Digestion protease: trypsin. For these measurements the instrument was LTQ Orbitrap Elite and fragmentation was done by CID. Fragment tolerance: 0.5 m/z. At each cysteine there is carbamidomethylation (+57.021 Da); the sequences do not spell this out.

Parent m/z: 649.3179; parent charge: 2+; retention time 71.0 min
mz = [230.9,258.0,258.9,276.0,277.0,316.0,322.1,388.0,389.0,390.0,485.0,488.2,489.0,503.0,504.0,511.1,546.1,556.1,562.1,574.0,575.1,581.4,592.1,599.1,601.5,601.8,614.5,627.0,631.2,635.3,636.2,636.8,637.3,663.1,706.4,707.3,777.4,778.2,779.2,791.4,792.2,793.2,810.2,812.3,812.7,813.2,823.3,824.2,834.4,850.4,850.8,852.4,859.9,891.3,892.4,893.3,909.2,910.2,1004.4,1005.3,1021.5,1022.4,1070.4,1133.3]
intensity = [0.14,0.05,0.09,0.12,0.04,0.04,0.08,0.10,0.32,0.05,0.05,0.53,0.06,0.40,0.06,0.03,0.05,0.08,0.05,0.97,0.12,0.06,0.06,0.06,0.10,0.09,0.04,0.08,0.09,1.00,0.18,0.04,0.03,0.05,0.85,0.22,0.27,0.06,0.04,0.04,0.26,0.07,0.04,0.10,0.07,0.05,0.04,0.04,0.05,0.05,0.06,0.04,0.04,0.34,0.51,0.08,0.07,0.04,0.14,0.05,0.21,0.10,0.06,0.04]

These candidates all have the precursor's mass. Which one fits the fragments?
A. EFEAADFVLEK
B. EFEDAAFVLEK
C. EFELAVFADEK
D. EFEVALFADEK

EFEDAAFVLEK, candidate B.

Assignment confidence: 99%
Fragment ions:
y2-18: 258.0
y2: 276.0
b2: 277.0
b3-18: 388.0
y3 or y7(2+): 389.0
y4: 488.2
y4 13C: 489.0
b4-18: 503.0
b5-18: 574.0
b5-18 13C: 575.1
b5: 592.1
y5: 635.3
y5 13C: 636.2
b6: 663.1
y6: 706.4
y6 13C: 707.3
y7: 777.4
y7 13C: 778.2
b7-18: 792.2
b7-18 13C: 793.2
b7: 810.2
b8-18: 891.3
y8: 892.4
y8 13C: 893.3
b8: 909.2
b8 13C: 910.2
b9-18 or y9-17: 1004.4
y9: 1021.5